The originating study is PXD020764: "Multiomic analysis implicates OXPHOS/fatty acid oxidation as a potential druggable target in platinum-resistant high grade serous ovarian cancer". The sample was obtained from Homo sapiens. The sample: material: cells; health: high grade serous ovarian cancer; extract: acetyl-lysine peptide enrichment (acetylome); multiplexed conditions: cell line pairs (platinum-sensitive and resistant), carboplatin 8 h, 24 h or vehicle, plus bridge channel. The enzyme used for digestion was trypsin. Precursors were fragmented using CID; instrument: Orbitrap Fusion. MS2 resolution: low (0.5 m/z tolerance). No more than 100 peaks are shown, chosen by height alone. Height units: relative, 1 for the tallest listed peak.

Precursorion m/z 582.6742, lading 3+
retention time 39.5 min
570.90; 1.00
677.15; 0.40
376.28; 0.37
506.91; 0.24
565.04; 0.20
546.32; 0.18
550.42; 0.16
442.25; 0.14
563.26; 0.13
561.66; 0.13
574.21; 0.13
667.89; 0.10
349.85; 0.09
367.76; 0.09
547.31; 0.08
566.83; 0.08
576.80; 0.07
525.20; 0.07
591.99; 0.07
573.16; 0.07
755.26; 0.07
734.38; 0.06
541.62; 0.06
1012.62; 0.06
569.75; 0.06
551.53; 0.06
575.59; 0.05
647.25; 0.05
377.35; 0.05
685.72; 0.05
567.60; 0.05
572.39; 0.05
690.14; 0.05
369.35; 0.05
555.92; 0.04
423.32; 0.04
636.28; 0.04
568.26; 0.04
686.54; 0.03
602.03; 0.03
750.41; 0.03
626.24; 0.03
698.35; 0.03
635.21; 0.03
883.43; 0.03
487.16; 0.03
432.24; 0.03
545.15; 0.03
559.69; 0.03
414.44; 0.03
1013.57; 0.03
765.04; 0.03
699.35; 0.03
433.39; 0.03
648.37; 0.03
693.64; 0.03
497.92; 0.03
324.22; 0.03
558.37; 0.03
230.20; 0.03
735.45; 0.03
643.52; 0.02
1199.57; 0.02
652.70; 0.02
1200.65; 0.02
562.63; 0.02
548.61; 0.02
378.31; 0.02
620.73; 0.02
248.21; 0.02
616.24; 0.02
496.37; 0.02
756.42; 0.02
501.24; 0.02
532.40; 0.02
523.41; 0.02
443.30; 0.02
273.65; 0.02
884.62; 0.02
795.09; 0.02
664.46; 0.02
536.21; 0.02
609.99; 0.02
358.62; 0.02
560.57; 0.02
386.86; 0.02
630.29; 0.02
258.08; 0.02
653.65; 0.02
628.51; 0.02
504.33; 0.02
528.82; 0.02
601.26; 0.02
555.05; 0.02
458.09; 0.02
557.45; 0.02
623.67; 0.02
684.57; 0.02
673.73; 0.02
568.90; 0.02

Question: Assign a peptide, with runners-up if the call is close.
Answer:
  (+229.16)-VLPSEQESTK(+42.01)K(+229.16) (confidence 0.99)

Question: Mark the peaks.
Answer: y1 376.28; y2 546.32; y4 734.38; y4++ 367.76; y5++ 432.24; y6++ 496.37; b6 883.43; b7 1012.62; b7++ 506.91; b8++ 550.42; b10-H2O++ 677.15; b2 or b6++ 442.25; y1 isotope 377.35; y2 isotope 547.31; y4 isotope 735.45; b6 isotope 884.62; b7 isotope 1013.57

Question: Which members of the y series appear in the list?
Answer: y1, y2, y4, y5 and y6.

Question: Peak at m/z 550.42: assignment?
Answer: You are looking at b8++ at m/z 550.42, which corresponds to the first 8 residues (VLPSEQES), charge 2+.

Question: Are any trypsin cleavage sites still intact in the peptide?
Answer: The peptide contains none.

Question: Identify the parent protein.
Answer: Remodeling and spacing factor 1 (RSF1, Q96T23), residues 1329 to 1339.